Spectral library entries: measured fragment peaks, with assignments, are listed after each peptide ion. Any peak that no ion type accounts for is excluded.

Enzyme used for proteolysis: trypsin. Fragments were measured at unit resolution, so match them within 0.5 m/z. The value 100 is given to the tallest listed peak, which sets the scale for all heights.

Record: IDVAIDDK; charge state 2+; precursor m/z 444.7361
775.4 : 27 = y7; 660.4 : 100 = y6; 627.4 : 9 = b6; 561.3 : 65 = y5; 512.4 : 6 = b5; 490.3 : 35 = y4; 484.4 : 4 = a5; 399.3 : 11 = b4; 381.2 : 7 = b4-H2O; 377.2 : 15 = y3;
371.3 : 7 = a4; 328.2 : 14 = b3; 300.2 : 4 = a3; 262.2 : 12 = y2; 229.1 : 30 = b2; 201.1 : 15 = a2
Match probability: 99%

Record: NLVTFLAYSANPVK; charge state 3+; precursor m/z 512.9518
922.6 : 9 = b8; 779.5 : 13 = y7 M+1; 778.5 : 53 = y7; 760.5 : 20 = b7 M+1; 759.5 : 46 = b7; 689.5 : 8 = b6 M+1; 688.5 : 46 = b6; 655.6 : 48 = y12^2+; 646.4 : 34 = b12^2+; 616.4 : 20 = y6 M+1;
615.4 : 100 = y6; 606.0 : 18 = y11^2+; 597.0 : 22 = y11-H2O^2+; 575.4 : 9 = b5; 555.5 : 4 = y10^2+; 529.4 : 10 = y5 M+1; 528.3 : 50 = y5; 461.7 : 16 = b8^2+; 458.5 : 6 = y4 M+1; 457.3 : 24 = y4;
425.4 : 20 = y8^2+; 416.4 : 17 = y8-H2O^2+; 389.8 : 83 = y7^2+; 380.4 : 21 = b7^2+; 343.3 : 11 = y3; 327.2 : 14 = b3; 228.1 : 23 = b2
Match probability: 99%

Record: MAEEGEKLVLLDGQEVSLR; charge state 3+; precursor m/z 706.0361
1213.7 : 12 = b11; 1129.8 : 13 = y10; 1100.7 : 35 = b10; 1017.7 : 12 = y9 M+1; 1016.6 : 23 = y9; 988.5 : 13 = b9 M+1; 987.5 : 52 = b9; 971.8 : 10 = b18^2+; 957.8 : 31 = y17^2+; 915.0 : 14 = b17^2+;
904.6 : 28 = y8 M+1; 903.6 : 100 = y8; 893.3 : 17 = y16^2+; 888.6 : 17 = b8; 885.5 : 13 = y8-H2O; 871.7 : 48 = b16^2+; 828.8 : 17 = y15^2+; 822.3 : 41 = b15^2+; 800.4 : 16 = y14^2+; 789.6 : 18 = y7 M+1;
788.5 : 82 = y7; 757.7 : 27 = b14^2+; 731.6 : 17 = y6; 664.8 : 38 = b12^2+; 647.4 : 12 = b6; 607.6 : 22 = b11^2+; 603.5 : 47 = y5; 565.5 : 23 = y10^2+; 551.1 : 27 = b10^2+; 474.4 : 43 = y4;
375.2 : 32 = y3
Match probability: 99%

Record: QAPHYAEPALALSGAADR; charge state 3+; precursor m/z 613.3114
965.6 : 11 = b9; 797.5 : 14 = b7; 780.4 : 10 = b7-NH3; 760.5 : 19 = y8; 739.5 : 16 = b15^2+; 689.5 : 38 = y7; 675.5 : 76 = b13^2+; 671.4 : 9 = y7-H2O; 631.9 : 35 = b12^2+; 621.4 : 9 = y13^2+;
577.2 : 14 = y6 M+1; 576.4 : 91 = y6; 575.4 : 100 = b11^2+; 566.5 : 35 = b11-H2O^2+; 539.9 : 42 = b10^2+; 521.4 : 17 = y11^2+; 489.3 : 81 = y5; 483.3 : 13 = b9^2+; 432.3 : 12 = y4; 361.2 : 8 = y3
Match probability: 99%